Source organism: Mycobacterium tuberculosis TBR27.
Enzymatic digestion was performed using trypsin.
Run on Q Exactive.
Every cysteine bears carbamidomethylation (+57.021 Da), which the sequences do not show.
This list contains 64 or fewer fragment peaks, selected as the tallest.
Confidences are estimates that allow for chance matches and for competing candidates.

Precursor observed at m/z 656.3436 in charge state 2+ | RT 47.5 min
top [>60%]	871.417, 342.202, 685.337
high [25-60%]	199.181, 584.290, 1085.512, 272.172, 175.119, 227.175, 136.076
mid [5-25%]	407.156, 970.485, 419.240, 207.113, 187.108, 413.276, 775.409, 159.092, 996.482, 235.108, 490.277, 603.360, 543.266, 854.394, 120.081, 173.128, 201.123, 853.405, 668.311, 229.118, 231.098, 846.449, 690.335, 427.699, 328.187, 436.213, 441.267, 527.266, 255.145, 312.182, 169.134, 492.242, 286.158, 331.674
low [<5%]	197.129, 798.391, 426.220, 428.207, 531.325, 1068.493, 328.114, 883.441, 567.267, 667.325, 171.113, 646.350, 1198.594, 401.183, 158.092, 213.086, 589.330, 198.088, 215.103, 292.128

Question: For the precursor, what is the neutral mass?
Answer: 1310.673 Da = 2 × (m/z − 1.00728).

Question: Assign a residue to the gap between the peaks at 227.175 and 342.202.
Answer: The spacing of 115.027 matches aspartate (D), whose residue mass is 115.027.

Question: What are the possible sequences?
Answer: LLDVWTGTNHR
Confidence: 0.99

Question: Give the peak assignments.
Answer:
y1-NH3: 158.092
immonium W: 159.092
y1: 175.119
DV-CO internal: 187.108
a2: 199.181
LD-CO internal: 201.123
DV internal: 215.103
b2: 227.175
LD internal: 229.118
VW internal: 286.158
y2: 312.182
LDV internal: 328.187
b3: 342.202
DVW internal: 401.183
a4: 413.276
y3: 426.220
y7-NH3++: 427.699
y7-NH3++ isotope: 428.207
y7++: 436.213
b4: 441.267
y4: 527.266
y5-NH3: 567.267
y5: 584.290
y6-H2O: 667.325
y6-NH3: 668.311
y6: 685.337
y7-H2O: 853.405
y7-NH3: 854.394
y7: 871.417
y8: 970.485
y9-NH3: 1068.493
y9: 1085.512
y10: 1198.594

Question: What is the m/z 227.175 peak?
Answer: m/z 227.175, ion b2, the first 2 residues (LL), charge 1+.

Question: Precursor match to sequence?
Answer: Calculated m/z 656.3438 implies an error of -0.4 ppm.